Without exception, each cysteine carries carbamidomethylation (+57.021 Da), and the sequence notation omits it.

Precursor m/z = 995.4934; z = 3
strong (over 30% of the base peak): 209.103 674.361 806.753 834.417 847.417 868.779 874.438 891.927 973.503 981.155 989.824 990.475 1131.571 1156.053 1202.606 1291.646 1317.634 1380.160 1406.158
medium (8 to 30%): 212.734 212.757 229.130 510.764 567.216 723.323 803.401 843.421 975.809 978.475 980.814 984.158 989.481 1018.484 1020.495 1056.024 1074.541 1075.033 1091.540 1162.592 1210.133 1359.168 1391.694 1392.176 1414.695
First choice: AHGEADRIVAAAEGYRDQTVAEATGQAAR
Estimated probability: 0.90
Chemical formula: C123H198N42O45
Intensity explained: 61%
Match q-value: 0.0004
Source protein: Protein HflK (HYPDE_23878, N0B7F1)
Location: 297-325
Neutral mass: 2983.458 Da
Order not fixed by the main ion series: A1-H2, G3-V9, G14-R16, A23-R29
Annotated peaks:
| m/z | ion |
|---|---|
| 209.10 | b2 |
| 229.13 | y2-NH3 |
| 510.76 | b10^2 |
| 674.36 | y7 |
| 803.40 | y8 |
| 834.42 | b16^2 |
| 847.42 | y16^2 |
| 874.44 | y9 |
| 891.93 | b17^2 |
| 973.50 | y10 |
| 989.48 | precursor-H2O^3 |
| 989.82 | precursor-NH3^3 |
| 1018.48 | y20^2 |
| 1056.02 | b20^2 |
| 1074.54 | y11 |
| 1091.54 | b11 |
| 1156.05 | b22^2 |
| 1162.59 | b12 |
| 1202.61 | y12 |
| 1291.65 | b13 |
| 1317.63 | y13 |
| 1380.16 | y27-NH3^2 |

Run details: The sample comes from Hyphomicrobium sp. MC8b. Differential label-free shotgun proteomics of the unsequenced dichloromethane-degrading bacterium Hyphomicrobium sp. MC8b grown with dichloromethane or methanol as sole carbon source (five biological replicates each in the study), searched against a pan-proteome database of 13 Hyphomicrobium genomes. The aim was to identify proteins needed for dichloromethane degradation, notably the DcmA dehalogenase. Sample details: strain: MC8b; material: cells; medium: mineral minimal medium; time: exponential phase; genome: PRJEB40967. The enzyme used for digestion was trypsin. Note that the instrument was Q Exactive HF.